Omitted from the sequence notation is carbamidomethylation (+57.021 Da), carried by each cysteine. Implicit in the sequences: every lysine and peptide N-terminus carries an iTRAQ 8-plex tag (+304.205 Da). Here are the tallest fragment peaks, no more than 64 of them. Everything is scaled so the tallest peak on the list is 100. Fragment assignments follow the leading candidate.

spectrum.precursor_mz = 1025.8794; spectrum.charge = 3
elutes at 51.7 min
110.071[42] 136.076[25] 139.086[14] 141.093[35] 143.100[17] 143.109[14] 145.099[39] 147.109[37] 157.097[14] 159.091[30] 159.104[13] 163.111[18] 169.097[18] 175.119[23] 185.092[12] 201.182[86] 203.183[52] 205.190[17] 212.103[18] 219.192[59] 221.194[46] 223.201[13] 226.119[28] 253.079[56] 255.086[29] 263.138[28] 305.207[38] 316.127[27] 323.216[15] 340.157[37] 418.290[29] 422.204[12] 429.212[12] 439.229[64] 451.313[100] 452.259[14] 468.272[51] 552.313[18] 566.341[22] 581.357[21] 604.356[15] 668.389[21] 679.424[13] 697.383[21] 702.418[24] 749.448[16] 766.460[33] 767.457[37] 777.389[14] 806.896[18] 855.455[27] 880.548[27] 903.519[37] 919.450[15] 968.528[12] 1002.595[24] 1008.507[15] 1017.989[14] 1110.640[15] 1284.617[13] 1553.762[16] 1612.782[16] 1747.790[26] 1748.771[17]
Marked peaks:
451.313	y1 +K
566.341	y2 +D
679.424	y3 +L
766.460	y4 +S
903.519	y5 +H
452.259	y5^2+
1002.595	y6 +V
468.272	b1 +Y
581.357	b2 +L
668.389	b3 +S
767.457	b4 +V
880.548	b5 +L
1110.640	b7 +TE
749.448	b4-18
110.071	immonium H
136.076	immonium Y
Plausible peptides:
  YLSVLTETTTCNEGTVVHSLDK (firm)
Modifications: only the fixed ones | Elemental formula: C119[13C]14H219N33[15N]2O45S | Calculated mass: 3074.6055 Da | Bonds covered: 12 of 21

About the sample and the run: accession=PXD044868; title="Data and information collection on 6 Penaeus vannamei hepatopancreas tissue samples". Organism of origin: Penaeus vannamei. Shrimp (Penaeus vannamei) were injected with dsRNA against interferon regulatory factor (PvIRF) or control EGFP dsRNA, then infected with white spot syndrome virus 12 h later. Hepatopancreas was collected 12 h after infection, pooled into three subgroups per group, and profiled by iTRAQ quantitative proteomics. Sample details: material: hepatopancreas; treatment: white spot syndrome virus infection; time: 12 h post infection. For digestion, trypsin was used. These spectra were measured on Q Exactive HF.